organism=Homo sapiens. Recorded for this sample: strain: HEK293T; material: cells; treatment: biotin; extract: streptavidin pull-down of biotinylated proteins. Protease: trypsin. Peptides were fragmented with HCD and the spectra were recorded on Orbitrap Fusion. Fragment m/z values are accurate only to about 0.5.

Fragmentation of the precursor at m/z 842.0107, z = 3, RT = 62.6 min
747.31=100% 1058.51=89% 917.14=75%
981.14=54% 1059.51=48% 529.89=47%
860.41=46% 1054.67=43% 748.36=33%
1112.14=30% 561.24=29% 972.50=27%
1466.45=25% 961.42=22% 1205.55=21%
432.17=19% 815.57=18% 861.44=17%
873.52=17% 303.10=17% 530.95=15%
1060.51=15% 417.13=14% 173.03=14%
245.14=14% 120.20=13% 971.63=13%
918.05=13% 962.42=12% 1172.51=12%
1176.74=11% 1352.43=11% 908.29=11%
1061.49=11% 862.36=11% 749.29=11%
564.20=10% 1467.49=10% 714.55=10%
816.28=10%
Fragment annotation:
y2: 303.10
y3: 432.17
y4: 561.24
y5: 747.31
y6: 860.41
y7: 961.42
y8: 1058.51
y8^2+: 529.89
y9: 1172.51
y13^2+: 816.28
y14^2+: 873.52
y15^2+: 917.14
y16^2+: 981.14
y17^2+: 1054.67
y18^2+: 1112.14
y19^2+: 1176.74
b2: 173.03
b4: 417.13
b5: 564.20
b12: 1352.43
b13: 1466.45
immonium F: 120.20
y5 iso1: 748.36
y6 iso1: 861.44
y7 iso1: 962.42
y8 iso1: 1059.51
b13 iso1: 1467.49
What it could be: {"GDEDFQSDSDSFNPTLWEEQR, carrying a sodium ion in place of a proton (+21.982 Da) at an undetermined site": "probable, 90%"}
Protein match: Leucine-rich repeat-containing protein 7 (LRRC7, Q96NW7)
Position in protein: 433-453